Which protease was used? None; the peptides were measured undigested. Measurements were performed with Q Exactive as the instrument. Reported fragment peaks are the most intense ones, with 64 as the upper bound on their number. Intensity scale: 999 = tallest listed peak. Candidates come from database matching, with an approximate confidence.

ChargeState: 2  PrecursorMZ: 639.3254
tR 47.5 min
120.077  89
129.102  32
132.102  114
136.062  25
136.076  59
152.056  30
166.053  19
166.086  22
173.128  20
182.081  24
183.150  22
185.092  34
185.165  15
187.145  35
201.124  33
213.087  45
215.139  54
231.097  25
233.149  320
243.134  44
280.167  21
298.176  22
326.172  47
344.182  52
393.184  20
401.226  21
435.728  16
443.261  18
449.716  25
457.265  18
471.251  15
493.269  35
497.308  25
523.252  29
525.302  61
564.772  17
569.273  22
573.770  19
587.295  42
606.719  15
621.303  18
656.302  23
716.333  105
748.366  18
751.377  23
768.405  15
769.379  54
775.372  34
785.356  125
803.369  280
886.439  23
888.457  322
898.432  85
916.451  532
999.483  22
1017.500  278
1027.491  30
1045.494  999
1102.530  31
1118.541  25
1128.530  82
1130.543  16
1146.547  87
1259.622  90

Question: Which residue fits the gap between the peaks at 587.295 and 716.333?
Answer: Observed difference: 129.038. Matching residue: glutamate (E). Residue mass: 129.043.

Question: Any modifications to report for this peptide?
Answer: Negative.

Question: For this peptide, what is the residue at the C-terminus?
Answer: That is leucine or isoleucine (L/I).

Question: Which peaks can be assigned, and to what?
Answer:
- b9+, 1045.494
- b8+, 916.451
- a8+, 888.457
- y2+, 233.149
- b7+, 803.369
- a9+, 1017.500
- b7-H2O+, 785.356
- y1+, 132.102
- b6+, 716.333
- b10+, 1146.547
- b8-H2O+, 898.432
- b10-H2O+, 1128.530
- y2-H2O+, 215.139
- y3-H2O+, 344.182
- int(ET-H2O), 213.087
- int(LE), 243.134
- b5+, 587.295
- a7+, 775.372
- int(SL), 201.124
- b9-H2O+, 1027.491
- b9++, 523.252
- int(ET), 231.097
- b8-H2O++, 449.716
- a10+, 1118.541
- int(PRGEES), 656.302
- b5-H2O+, 569.273
- b3+, 401.226
- b7-H2O++, 393.184
- int(SL-CO), 173.128
- b10++, 573.770
- y4-H2O+, 457.265
- b10-H2O++, 564.772

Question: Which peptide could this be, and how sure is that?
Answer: FPRGEESLETL, 0.99

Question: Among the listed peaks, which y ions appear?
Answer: y1 and y2.

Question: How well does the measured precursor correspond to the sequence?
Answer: The error is +4.9 ppm relative to the theoretical m/z of 639.3222.

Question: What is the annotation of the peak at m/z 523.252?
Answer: The peak at m/z 523.252 is assigned to b9++, which represents the first 9 residues (FPRGEESLE), charge 2+.

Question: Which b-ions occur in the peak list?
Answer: b3, b5, b6, b7, b8, b9 and b10.